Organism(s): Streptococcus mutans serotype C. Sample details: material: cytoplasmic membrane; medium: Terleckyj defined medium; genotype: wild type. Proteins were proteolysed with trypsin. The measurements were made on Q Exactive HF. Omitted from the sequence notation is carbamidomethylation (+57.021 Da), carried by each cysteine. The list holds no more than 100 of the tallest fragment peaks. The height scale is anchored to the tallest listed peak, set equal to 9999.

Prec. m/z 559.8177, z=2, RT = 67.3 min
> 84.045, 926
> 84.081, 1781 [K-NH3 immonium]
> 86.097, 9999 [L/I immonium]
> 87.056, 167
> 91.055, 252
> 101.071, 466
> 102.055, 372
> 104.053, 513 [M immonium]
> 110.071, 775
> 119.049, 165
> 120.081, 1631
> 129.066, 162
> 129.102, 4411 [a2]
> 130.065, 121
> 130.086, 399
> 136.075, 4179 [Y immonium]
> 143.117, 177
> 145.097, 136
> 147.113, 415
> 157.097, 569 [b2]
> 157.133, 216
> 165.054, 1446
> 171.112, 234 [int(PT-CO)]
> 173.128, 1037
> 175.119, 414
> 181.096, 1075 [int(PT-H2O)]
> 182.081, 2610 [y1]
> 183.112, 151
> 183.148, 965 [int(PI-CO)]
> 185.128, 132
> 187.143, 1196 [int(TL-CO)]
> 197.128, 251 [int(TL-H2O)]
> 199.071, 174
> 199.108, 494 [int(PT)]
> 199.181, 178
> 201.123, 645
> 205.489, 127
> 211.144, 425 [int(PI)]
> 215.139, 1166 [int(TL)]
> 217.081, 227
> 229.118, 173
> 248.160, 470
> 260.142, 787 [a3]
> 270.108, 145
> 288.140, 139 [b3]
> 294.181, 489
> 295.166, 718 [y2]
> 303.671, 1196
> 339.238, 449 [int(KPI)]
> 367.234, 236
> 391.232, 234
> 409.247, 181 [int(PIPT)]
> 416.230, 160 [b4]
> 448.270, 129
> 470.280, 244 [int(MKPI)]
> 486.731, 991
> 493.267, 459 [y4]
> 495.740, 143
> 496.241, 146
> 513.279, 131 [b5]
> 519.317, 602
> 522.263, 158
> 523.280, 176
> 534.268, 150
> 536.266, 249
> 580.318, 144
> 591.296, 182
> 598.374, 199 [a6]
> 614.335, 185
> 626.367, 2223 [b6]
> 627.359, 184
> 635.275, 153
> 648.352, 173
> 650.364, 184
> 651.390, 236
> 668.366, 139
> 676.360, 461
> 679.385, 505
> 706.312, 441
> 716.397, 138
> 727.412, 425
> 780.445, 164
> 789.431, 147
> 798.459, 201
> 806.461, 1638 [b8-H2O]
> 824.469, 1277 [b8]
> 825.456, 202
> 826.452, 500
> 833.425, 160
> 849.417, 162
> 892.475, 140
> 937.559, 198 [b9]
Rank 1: GVMKPIPTLY (0.99)
Theoretical neutral mass: 1117.6206 Da | Mass error: +0.3 ppm | Intensity explained: 64% | Cleavages seen: 7 of 9 | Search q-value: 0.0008 | Taxon: Streptococcus mutans | Observed mass: 1117.621 Da | Cleavage: one end was not made by the enzyme